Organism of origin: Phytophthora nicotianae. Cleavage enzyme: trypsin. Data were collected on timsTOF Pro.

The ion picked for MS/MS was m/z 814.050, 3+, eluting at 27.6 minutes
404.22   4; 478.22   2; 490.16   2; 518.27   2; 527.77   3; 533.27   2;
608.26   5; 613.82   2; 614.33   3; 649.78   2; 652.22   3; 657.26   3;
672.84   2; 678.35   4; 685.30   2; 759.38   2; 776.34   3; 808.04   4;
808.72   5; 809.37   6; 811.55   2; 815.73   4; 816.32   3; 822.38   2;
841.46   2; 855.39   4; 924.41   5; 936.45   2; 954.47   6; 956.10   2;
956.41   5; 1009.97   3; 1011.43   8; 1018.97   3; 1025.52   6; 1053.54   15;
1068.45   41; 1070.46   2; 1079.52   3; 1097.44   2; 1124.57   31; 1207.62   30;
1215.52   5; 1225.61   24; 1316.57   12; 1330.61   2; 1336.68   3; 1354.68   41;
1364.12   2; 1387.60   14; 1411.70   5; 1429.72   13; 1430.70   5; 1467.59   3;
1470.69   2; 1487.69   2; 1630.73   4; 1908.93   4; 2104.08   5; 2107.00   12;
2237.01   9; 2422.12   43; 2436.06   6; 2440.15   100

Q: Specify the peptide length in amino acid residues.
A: Number of residues: 23.

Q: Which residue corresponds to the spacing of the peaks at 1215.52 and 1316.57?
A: A difference of 101.05 is observed; it matches threonine (T), residue mass 101.05.

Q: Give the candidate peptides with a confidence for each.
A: NSTSHQVTVVATFGSDEFEAEGK, almost certain

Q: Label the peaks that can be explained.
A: 404.22 is y4, 809.37 is y7, 924.41 is y8, 1011.43 is y9, 1068.45 is y10, 1215.52 is y11, 608.26 is y11(2+), 1316.57 is y12, 1387.60 is y13, 954.47 is b9, 1053.54 is b10, 1124.57 is b11, 1225.61 is b12, 1429.72 is b14, 1018.97 is b19(2+), 2237.01 is b21, 649.78 is y12-H2O(2+), 685.30 is y13-H2O(2+), 936.45 is b9-H2O, 518.27 is b10-H2O(2+), 1207.62 is b12-H2O, 1354.68 is b13-H2O, 1411.70 is b14-H2O, 1009.97 is b19-H2O(2+), 808.04 is parent-H2O(3+), 2440.15 is parent

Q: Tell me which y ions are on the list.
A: y4, y7, y8, y9, y10, y11, y12 and y13.